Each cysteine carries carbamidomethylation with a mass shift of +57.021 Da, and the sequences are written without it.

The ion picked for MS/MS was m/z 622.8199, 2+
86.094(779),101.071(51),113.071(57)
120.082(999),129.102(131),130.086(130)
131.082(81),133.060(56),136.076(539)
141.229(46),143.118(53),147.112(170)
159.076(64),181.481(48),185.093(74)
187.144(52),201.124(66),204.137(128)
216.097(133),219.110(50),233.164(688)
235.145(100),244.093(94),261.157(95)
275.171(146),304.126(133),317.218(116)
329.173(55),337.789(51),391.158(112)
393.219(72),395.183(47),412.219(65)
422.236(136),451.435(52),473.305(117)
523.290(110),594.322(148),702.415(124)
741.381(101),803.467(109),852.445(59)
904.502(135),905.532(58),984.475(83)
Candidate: FIDQFATFAGK - 99%
Modifications: none | Precursor mass error: +1.2 ppm | Share of listed intensity explained: 64% | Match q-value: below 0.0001 | Source protein: Permease IIC component (SP_2022, A0A0H2URV4) | Taxon: Streptococcus pneumoniae | Observed mass: 1243.625 Da
Peaks accounted for:
imm F	120.082
imm L/I	86.094
a2	233.164
y1	147.112
y6	594.322
y3	275.171
y4	422.236
DQ-CO internal	216.097
y1-H2O	129.102
y1-NH3	130.086
y2	204.137
DQF internal	391.158
y5	523.290
y7	741.381
b2	261.157
DQ internal	244.093
y9	984.475
imm Q	101.071
FA internal	219.110

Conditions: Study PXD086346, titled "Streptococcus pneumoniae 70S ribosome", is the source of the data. Biological source: Streptococcus pneumoniae TIGR4. Conditions of this sample: strain: TIGR4; material: purified 70S ribosome; genotype: wild type; extract: in-gel trypsin digest, three gel slices. Protease for the digest: trypsin. Mass spectrometer used: Q Exactive HF.